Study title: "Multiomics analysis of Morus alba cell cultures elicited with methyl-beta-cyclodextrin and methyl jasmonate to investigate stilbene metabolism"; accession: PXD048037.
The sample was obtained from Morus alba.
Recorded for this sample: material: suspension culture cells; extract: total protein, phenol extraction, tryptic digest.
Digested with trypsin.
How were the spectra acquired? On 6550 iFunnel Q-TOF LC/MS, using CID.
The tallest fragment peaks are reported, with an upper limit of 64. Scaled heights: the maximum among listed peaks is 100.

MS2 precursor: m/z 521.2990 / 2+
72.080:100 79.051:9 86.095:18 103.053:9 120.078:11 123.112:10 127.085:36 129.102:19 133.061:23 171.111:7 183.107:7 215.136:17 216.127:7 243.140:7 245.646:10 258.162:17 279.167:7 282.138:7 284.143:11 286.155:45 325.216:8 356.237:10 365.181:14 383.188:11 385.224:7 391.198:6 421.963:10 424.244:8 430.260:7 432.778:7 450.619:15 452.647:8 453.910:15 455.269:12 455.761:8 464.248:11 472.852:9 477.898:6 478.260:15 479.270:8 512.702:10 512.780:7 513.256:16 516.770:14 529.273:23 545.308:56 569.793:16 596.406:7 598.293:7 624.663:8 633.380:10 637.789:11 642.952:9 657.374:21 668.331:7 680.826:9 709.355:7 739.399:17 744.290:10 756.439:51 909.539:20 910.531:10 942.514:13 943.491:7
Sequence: VWVKPWLN
How sure: high
Elemental formula: C53H76N12O10; Precursor mass error: +2.6 ppm; Backbone bonds with an ion: 5 of 7; Peptide ends: one end was not made by the enzyme; Order not shown by the fragments: P5-L7
What each peak is: 72.080 is immonium V; 86.095 is immonium L/I; 133.061 is y1; 258.162 is a2; 286.155 is b2; 385.224 is b3; 455.269 is b7^2; 512.780 is prec-NH3^2; 529.273 is y4; 657.374 is y5; 739.399 is y6-NH3; 756.439 is y6; 909.539 is b7; 942.514 is y7